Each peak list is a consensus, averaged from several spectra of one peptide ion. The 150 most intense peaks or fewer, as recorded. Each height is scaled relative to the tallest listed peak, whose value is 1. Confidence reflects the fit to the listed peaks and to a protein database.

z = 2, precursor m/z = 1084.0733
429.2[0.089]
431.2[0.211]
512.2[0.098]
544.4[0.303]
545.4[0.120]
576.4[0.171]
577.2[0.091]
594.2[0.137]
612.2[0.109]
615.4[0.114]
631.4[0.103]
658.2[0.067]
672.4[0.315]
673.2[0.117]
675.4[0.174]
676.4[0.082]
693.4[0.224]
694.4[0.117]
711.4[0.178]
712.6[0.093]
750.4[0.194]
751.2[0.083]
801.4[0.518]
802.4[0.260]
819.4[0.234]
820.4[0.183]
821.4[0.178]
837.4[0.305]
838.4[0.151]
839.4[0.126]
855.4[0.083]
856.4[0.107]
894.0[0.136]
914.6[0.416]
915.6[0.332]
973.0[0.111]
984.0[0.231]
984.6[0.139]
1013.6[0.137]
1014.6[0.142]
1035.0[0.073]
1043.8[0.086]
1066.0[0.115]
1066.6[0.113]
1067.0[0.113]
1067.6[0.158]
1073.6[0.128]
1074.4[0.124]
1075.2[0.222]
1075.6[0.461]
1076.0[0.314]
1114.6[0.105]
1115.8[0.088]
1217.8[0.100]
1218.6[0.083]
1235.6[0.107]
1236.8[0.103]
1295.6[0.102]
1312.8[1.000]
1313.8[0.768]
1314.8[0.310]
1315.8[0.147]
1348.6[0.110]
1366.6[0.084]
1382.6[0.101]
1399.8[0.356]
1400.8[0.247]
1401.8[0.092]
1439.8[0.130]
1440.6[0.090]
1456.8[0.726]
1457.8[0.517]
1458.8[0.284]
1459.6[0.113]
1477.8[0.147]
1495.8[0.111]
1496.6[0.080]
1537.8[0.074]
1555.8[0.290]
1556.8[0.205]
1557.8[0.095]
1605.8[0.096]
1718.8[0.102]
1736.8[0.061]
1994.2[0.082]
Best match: TVYTFVGSPTTVIEGALNAAR 0.99
PTMs: none; Elemental formula: C97H155N25O31; Share of listed intensity explained: 62%; Residues whose order the peaks leave open: T1-V2, Y3-F5, P9-T10, N18-R21
Annotated peaks: 431.2 -> y(4) | 544.4 -> y(5) | 615.4 -> y(6) | 672.4 -> y(7) | 801.4 -> y(8) | 914.6 -> y(9) | 1013.6 -> y(10) | 1114.6 -> y(11) | 1312.8 -> y(13) | 1399.8 -> y(14) | 1456.8 -> y(15) | 1555.8 -> y(16) | 984.0 -> y(19)^2 | 612.2 -> b(5) | 711.4 -> b(6) | 855.4 -> b(8) | 1366.6 -> b(13) | 1495.8 -> b(14) | 1736.8 -> b(17) | 1439.8 -> y(15)-NH3 | 1537.8 -> y(16)-H2O | 594.2 -> b(5)-H2O | 693.4 -> b(6)-H2O | 750.4 -> b(7)-H2O | 837.4 -> b(8)-H2O | 1235.6 -> b(12)-H2O | 1348.6 -> b(13)-H2O | 1477.8 -> b(14)-H2O | 1605.8 -> b(16)-H2O | 1718.8 -> b(17)-H2O | 1075.2 -> precursor-H2O^2 | 1076.0 -> precursor-NH3^2 | 545.4 -> y(5) isotope | 694.4 -> b(6)-H2O isotope | 712.6 -> b(6) isotope | 802.4 -> y(8) isotope | 838.4 -> b(8)-H2O isotope | 1313.8 -> y(13) isotope | 1400.8 -> y(14) isotope | 1457.8 -> y(15) isotope | 1556.8 -> y(16) isotope

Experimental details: The biological material was derived from Danio rerio. MS2 fragmentation method: CID. Fragment m/z values are accurate only to about 0.5.